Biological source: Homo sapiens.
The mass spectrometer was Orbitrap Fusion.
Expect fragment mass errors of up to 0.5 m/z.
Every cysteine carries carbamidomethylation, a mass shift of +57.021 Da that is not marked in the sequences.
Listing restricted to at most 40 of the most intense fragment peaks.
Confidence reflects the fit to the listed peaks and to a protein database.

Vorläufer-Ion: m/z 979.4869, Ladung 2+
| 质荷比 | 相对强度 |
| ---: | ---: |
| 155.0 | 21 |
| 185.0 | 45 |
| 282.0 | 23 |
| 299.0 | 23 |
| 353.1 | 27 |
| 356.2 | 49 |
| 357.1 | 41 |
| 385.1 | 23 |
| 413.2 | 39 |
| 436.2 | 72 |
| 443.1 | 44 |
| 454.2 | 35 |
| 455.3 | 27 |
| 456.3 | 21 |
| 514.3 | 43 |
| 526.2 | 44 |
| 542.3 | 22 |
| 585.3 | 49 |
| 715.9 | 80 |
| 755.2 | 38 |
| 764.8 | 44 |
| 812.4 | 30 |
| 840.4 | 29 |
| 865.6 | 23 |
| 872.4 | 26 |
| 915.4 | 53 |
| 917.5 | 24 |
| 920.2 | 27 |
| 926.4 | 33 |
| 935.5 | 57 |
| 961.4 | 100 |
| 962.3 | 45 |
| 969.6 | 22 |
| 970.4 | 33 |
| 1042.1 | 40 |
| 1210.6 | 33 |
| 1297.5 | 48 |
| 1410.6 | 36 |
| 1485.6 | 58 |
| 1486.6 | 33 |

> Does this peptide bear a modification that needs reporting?
Yes, a heavy SILAC label on K22.

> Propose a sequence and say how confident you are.
1. QSSAVSTSGNLNGGIAAGSSGK[Label:13C(6)15N(2)] (confidence 0.99)

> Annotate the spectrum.
155.0 = y1; 282.0 = y3-NH3; 299.0 = y3; 356.2 = b4-H2O; 443.1 = y5; 514.3 = y6; 542.3 = b6-H2O; 585.3 = y7; 755.2 = y9; 812.4 = y10; 872.4 = y20^2; 915.4 = y21^2; 926.4 = y11; 970.4 = parent-H2O^2; 1210.6 = y14; 1297.5 = y15; 1485.6 = y17; 1486.6 = y17 iso1